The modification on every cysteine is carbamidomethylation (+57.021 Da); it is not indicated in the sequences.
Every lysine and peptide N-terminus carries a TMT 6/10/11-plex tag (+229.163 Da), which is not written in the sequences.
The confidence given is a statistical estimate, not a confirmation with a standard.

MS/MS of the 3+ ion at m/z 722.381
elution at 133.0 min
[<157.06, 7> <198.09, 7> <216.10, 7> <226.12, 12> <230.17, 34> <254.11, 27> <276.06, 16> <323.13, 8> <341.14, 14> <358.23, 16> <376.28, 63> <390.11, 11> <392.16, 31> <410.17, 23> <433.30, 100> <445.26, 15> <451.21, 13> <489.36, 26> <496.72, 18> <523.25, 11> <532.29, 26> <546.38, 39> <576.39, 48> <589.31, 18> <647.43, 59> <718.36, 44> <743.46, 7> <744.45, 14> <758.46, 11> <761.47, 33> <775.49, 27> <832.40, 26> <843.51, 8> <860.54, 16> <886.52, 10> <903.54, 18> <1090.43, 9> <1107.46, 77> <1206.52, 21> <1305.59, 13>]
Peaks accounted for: 198.09 is internal-NT-H2O | 216.10 is internal-NT | 230.17 is intact tag | 276.06 is internal-CD | 358.23 is b1 | 376.28 is y1 | 390.11 is internal-NCD | 433.30 is y2 | 445.26 is b2 | 532.29 is b3 | 546.38 is y3 | 589.31 is b4 | 647.43 is y4 | 718.36 is b5 | 743.46 is y5-H2O | 744.45 is y5-NH3 | 761.47 is y5 | 832.40 is b6 | 843.51 is y6-NH3 | 860.54 is y6 | 1090.43 is b8-NH3 | 1107.46 is b8 | 1206.52 is b9 | 1305.59 is b10
Top candidate: QSSGENCDVVVNTLGK
Certainty: very strong
PTMs: only the fixed ones; Chemical formula: C84[13C]8H155N23[15N]2O32S; Theoretical neutral mass: 2164.1200 Da; Matched intensity: 69%; Bond coverage: 14 of 15; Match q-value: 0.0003

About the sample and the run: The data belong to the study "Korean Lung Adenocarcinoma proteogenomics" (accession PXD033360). The origin of the sample is Homo sapiens. Recorded for this sample: material: lung tissue; clinical group: never-smoker lung adenocarcinoma without EGFR or ALK alteration; extract: tryptic peptides, high-pH reversed-phase fraction, global proteome; fraction: 8. Digested with trypsin. MS instrument: Q Exactive | fragmentation: HCD.